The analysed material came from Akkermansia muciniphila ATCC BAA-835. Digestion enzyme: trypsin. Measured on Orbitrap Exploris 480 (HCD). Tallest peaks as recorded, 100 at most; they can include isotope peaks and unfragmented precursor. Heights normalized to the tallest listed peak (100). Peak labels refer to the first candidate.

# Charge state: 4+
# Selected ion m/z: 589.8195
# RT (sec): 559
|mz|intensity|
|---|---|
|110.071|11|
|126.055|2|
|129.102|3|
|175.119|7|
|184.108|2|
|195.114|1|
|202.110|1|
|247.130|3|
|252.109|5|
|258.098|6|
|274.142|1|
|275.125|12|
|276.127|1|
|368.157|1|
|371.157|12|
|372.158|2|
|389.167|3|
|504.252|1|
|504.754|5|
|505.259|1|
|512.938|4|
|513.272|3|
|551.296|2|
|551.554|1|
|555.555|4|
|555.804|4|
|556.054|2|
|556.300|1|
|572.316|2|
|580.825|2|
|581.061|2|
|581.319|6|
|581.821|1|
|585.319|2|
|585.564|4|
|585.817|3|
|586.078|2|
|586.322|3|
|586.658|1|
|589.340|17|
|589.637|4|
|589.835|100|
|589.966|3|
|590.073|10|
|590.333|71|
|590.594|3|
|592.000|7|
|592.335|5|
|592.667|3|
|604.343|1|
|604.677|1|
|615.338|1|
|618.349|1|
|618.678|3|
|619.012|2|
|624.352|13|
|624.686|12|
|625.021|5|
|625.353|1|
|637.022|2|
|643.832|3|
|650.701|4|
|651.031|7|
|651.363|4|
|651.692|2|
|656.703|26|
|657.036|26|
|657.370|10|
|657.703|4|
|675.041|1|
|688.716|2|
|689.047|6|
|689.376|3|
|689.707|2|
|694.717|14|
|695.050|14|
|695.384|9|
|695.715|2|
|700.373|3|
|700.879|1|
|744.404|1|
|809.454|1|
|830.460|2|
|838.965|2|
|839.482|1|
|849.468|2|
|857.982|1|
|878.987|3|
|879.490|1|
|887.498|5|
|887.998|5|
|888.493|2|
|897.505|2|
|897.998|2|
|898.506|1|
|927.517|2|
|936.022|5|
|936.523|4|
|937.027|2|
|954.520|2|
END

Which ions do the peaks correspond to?
175.119 y1 +R | 615.338 y9^2 | 838.965 y13^2 | 887.498 y14^2 +P | 592.000 y14^3 | 936.022 y15^2 +P | 624.352 y15^3 | 656.703 y16^3 +P | 694.717 y17^3 +N | 555.555 y18^4 +H | 275.125 b2 +HH | 389.167 b3 +N | 830.460 y13-NH3^2 | 878.987 y14-NH3^2 | 927.517 y15-NH3^2 | 371.157 b3-H2O | 247.130 a2 | 585.319 prec-H2O^4 | 585.564 prec-NH3^4 | 195.114 int(PP) | 252.109 int(HN) | 110.071 immonium H | 276.127 b2+i | 372.158 b3-H2O+i | 555.804 y18^4+i | 556.054 y18^4+2i | 556.300 y18^4+3i | 585.817 prec-NH3^4+i | 592.335 y14^3+i | 592.667 y14^3+2i | 624.686 y15^3+i | 625.021 y15^3+2i | 625.353 y15^3+3i | 657.036 y16^3+i | 657.370 y16^3+2i | 657.703 y16^3+3i | 695.050 y17^3+i | 695.384 y17^3+2i | 695.715 y17^3+3i | 879.490 y14-NH3^2+i | 887.998 y14^2+i | 888.493 y14^2+2i | 936.523 y15^2+i | 937.027 y15^2+2i

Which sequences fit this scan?
HHNPPPPPPRPPHRPQWRR
Confidence in the match: very strong